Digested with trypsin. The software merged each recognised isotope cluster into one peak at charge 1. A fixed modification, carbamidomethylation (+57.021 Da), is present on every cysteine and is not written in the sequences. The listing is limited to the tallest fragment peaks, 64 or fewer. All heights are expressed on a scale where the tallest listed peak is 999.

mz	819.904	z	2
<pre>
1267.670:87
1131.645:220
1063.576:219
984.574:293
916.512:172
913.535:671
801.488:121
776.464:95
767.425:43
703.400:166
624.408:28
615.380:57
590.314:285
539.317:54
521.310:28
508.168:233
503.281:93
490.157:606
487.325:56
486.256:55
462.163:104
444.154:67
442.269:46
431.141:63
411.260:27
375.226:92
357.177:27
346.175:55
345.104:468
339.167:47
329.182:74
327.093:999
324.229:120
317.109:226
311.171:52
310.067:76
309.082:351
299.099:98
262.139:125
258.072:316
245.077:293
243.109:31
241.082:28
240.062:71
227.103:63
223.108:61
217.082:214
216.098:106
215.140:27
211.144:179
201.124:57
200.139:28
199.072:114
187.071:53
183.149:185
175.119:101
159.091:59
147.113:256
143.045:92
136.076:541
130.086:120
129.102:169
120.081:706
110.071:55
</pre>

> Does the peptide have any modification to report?
Yes: formylation on the N-terminus.

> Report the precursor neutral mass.
1637.793 Da, found by subtracting 1.00728 from the m/z and multiplying the difference by 2.

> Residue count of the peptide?
It has 14 residues.

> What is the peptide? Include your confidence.
(fo)-NDSYFAPILSQLDK (prob. 90%)

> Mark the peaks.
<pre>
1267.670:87 [unassigned]
1131.645:220 [y10+]
1063.576:219 [unassigned]
984.574:293 [y9+]
916.512:172 [unassigned]
913.535:671 [y8+]
801.488:121 [unassigned]
776.464:95 [unassigned]
767.425:43 [unassigned]
703.400:166 [y6+]
624.408:28 [unassigned]
615.380:57 [unassigned]
590.314:285 [y5+]
539.317:54 [internal-PILSQ]
521.310:28 [unassigned]
508.168:233 [b4+]
503.281:93 [y4+]
490.157:606 [b4-H2O+]
487.325:56 [unassigned]
486.256:55 [y4-NH3+]
462.163:104 [unassigned]
444.154:67 [unassigned]
442.269:46 [internal-ILSQ]
431.141:63 [unassigned]
411.260:27 [internal-PILS]
375.226:92 [y3+]
357.177:27 [internal-QLD]
346.175:55 [unassigned]
345.104:468 [b3+]
339.167:47 [unassigned]
329.182:74 [internal-LSQ]
327.093:999 [b3-H2O+]
324.229:120 [internal-PIL]
317.109:226 [a3+]
311.171:52 [internal-LSQ-H2O]
310.067:76 [unassigned]
309.082:351 [unassigned]
299.099:98 [unassigned]
262.139:125 [y2+]
258.072:316 [b2+]
245.077:293 [unassigned]
243.109:31 [unassigned]
241.082:28 [unassigned]
240.062:71 [b2-H2O+]
227.103:63 [unassigned]
223.108:61 [unassigned]
217.082:214 [unassigned]
216.098:106 [internal-SQ]
215.140:27 [unassigned]
211.144:179 [internal-PI]
201.124:57 [internal-LS]
200.139:28 [unassigned]
199.072:114 [unassigned]
187.071:53 [unassigned]
183.149:185 [internal-PI-CO]
175.119:101 [unassigned]
159.091:59 [unassigned]
147.113:256 [y1+]
143.045:92 [b1+]
136.076:541 [imm. Y]
130.086:120 [y1-NH3+]
129.102:169 [y1-H2O+]
120.081:706 [imm. F]
110.071:55 [unassigned]
</pre>

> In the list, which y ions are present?
y1, y2, y3, y4, y5, y6, y8, y9 and y10.

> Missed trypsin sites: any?
No missed cleavages.

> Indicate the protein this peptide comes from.
Adenylosuccinate lyase (LOC118264822, A0A9R0EGT9, Spodoptera frugiperda), residues 434 to 447.